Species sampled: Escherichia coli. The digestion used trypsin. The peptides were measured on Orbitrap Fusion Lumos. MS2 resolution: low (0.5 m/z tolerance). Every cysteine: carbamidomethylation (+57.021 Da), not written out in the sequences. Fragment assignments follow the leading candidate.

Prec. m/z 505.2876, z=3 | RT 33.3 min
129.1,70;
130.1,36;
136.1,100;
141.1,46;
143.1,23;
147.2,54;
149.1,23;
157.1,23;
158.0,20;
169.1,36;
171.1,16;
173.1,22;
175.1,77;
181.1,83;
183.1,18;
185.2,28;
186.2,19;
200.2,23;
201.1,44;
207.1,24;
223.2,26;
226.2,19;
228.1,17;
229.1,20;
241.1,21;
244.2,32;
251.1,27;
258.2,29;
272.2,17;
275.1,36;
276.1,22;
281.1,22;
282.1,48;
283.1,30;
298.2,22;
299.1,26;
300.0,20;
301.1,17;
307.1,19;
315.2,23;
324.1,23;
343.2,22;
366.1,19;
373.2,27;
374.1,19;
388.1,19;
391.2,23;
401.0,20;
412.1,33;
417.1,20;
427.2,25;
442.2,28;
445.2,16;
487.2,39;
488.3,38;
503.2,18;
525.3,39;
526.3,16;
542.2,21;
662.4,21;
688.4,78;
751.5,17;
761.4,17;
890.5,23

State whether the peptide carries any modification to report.
None.

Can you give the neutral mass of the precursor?
1512.841 Da, calculated as (m/z − 1.00728) × 3.

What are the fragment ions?
147.2,y1 +K
275.1,y2 +K
525.3,y4 +HL
662.4,y5 +H
761.4,y6 +V
890.5,y7 +E
169.1,b2 +PA
298.2,b3 +E
412.1,b4 +N
427.2,b8^2
129.1,y1-18
258.2,y2-17
141.1,a2
526.3,y4 M+1

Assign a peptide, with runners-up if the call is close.
1. PAENIVEVHHLKK (prob. 99%)

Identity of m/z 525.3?
The peak at m/z 525.3 is the ion y4, which here means the last 4 residues (HLKK), charge 1+.

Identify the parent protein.
Uncharacterized ABC transporter ATP-binding protein YbbA (ybbA, P0A9T9), residues 2 to 14.

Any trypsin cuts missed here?
The number of missed sites is 1: after K12.